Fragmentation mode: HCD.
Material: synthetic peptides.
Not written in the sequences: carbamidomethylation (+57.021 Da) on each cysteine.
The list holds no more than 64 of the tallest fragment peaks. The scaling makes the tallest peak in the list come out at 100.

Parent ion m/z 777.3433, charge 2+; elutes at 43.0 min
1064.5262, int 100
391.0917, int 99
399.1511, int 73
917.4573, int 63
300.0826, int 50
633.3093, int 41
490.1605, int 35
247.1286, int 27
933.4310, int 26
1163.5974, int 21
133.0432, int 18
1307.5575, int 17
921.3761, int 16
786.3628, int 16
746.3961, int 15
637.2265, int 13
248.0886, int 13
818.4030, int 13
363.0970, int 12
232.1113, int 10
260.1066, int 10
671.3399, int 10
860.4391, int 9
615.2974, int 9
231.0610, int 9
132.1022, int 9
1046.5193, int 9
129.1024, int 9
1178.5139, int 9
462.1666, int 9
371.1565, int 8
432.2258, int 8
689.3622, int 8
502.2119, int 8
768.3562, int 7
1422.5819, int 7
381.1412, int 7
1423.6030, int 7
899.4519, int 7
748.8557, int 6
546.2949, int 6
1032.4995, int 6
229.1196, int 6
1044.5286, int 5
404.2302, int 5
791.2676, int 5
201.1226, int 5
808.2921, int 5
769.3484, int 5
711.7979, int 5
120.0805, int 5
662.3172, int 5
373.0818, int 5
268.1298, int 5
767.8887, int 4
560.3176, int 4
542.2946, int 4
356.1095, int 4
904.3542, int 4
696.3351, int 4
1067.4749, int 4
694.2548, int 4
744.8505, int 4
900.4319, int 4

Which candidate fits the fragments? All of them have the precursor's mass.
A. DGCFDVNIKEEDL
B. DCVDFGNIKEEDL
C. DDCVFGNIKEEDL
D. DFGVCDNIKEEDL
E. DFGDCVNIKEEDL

C, namely DDCVFGNIKEEDL.

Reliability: secure, 99%
Annotation: y1 = 132.10 | y2 = 247.13 | y5 = 633.31 | y6 = 746.40 | y7 = 860.44 | y8 = 917.46 | y9 = 1064.53 | y10 = 1163.60 | y11 2+ = 662.32 | b2 = 231.06 | b3 = 391.09 | b4 = 490.16 | b5 = 637.23 | b6 = 694.25 | b7 = 808.29 | b8 = 921.38 | b10 = 1178.51 | b11 = 1307.56 | b12 = 1422.58 | b12 2+ = 711.80 | y2-H2O = 229.12 | y5-H2O = 615.30 | y8-H2O = 899.45 | y8-NH3 = 900.43 | y9-H2O = 1046.52 | b3-H2O = 373.08 | b7-NH3 = 791.27 | b8-NH3 = 904.35 | a3 = 363.10 | a4 = 462.17 | int CV-CO = 232.11 | int CV = 260.11 | int FGNI = 432.23 | int KEED = 502.21 | imm F = 120.08 | imm C(cam) = 133.04